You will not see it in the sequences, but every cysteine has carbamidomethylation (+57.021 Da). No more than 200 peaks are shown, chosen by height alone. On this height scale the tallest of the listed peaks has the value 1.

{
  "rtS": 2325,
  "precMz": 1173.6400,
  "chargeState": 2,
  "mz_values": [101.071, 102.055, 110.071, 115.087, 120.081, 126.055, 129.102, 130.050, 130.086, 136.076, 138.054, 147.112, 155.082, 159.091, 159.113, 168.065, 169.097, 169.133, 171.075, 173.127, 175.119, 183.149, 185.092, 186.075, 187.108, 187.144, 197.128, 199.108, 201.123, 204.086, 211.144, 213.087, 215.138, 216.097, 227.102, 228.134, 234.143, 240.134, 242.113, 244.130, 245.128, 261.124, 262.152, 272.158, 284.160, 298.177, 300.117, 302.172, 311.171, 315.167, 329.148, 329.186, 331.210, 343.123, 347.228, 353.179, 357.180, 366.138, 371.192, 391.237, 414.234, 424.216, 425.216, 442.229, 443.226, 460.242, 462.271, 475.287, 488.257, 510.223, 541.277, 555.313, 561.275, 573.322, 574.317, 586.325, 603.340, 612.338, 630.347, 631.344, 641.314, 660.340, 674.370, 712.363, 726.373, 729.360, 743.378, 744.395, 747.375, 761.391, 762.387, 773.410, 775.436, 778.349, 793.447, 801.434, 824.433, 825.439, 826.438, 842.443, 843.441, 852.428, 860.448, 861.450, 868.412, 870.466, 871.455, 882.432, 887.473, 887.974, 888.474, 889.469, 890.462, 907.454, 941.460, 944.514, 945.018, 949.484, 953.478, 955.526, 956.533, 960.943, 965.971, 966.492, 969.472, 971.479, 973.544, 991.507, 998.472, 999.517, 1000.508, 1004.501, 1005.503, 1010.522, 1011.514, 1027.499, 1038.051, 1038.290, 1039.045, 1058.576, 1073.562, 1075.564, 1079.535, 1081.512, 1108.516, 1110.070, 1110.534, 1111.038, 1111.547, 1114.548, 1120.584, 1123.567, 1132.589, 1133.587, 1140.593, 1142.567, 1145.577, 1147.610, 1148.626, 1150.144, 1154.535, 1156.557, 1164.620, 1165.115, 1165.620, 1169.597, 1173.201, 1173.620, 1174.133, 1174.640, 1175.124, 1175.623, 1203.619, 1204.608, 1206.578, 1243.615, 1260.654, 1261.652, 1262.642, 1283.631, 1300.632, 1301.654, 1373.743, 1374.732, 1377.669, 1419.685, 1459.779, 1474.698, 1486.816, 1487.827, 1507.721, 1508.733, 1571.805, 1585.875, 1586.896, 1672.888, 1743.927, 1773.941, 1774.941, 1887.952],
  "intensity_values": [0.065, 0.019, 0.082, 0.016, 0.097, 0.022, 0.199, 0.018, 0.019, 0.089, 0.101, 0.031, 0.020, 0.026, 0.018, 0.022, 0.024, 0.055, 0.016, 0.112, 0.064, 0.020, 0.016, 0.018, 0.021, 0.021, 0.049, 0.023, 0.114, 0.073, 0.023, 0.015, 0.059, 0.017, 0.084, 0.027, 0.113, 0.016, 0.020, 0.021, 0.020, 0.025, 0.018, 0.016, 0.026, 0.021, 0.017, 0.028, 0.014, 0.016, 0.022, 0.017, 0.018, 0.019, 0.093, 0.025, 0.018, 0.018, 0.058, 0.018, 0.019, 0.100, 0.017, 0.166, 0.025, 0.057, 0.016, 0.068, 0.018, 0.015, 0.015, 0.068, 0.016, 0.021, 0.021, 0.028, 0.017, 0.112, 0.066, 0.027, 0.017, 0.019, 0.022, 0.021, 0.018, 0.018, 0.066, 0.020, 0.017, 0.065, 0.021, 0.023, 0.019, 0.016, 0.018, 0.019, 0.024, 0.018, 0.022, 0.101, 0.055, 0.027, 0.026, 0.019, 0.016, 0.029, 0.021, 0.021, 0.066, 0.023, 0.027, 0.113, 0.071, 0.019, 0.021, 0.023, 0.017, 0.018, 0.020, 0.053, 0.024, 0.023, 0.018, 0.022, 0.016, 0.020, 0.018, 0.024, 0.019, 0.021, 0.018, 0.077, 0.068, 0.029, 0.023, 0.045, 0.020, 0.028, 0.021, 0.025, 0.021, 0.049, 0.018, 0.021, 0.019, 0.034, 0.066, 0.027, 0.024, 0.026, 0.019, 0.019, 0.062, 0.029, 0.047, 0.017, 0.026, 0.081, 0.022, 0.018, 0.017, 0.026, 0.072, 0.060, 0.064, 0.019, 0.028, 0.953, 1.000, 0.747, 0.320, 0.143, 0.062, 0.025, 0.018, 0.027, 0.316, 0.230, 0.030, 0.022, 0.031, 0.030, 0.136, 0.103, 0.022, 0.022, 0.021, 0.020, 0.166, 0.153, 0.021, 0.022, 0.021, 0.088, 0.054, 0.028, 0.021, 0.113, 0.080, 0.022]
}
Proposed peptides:
1) SITSALGMVLLGAKDNTAQQISK (confidence 0.99)
Precursor mass error: +1.3 ppm | Protein: Serpin B4 (SERPINB4, P48594) | Protein's organism: Homo sapiens
Fragment ions: 147.112 -> y1, 234.143 -> y2, 347.228 -> y3, 475.287 -> y4, 603.340 -> y5, 674.370 -> y6, 775.436 -> y7, 889.469 -> y8, 1004.501 -> y9, 1132.589 -> y10, 1203.619 -> y11, 1260.654 -> y12, 1373.743 -> y13, 1486.816 -> y14, 1585.875 -> y15, 793.447 -> y15^2+, 1773.941 -> y17, 887.473 -> y17^2+, 1073.562 -> y21^2+, 201.123 -> b2, 302.172 -> b3, 460.242 -> b5, 573.322 -> b6, 630.347 -> b7, 761.391 -> b8, 860.448 -> b9, 973.544 -> b10, 1672.888 -> b17, 1743.927 -> b18, 1000.508 -> b20^2+, 129.102 -> y1-H2O, 130.086 -> y1-NH3, 586.325 -> y5-NH3, 871.455 -> y8-H2O, 1243.615 -> y12-NH3, 284.160 -> b3-H2O, 371.192 -> b4-H2O, 442.229 -> b5-H2O, 555.313 -> b6-H2O, 612.338 -> b7-H2O, 743.378 -> b8-H2O, 842.443 -> b9-H2O, 955.526 -> b10-H2O, 991.507 -> b20-H2O^2+, 173.127 -> a2, 1164.620 -> precursor-H2O^2+, 187.144 -> int. IT-CO, 197.128 -> int. IT-H2O, 215.138 -> int. IT, 216.097 -> int. NT, 244.130 -> int. KD, 272.158 -> int. SAL, 315.167 -> int. AKD, 101.071 -> imm(Q), 762.387 -> b8 M+1, 843.441 -> b9-H2O M+1, 861.450 -> b9 M+1, 887.974 -> y17^2+ M+1, 888.474 -> y17^2+ M+2, 956.533 -> b10-H2O M+1, 1005.503 -> y9 M+1, 1133.587 -> y10 M+1, 1165.115 -> precursor-H2O^2+ M+1, 1165.620 -> precursor-H2O^2+ M+2, 1261.652 -> y12 M+1, 1487.827 -> y14 M+1, 1774.941 -> y17 M+1

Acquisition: Source species: Homo sapiens. Fragmentation technique: HCD.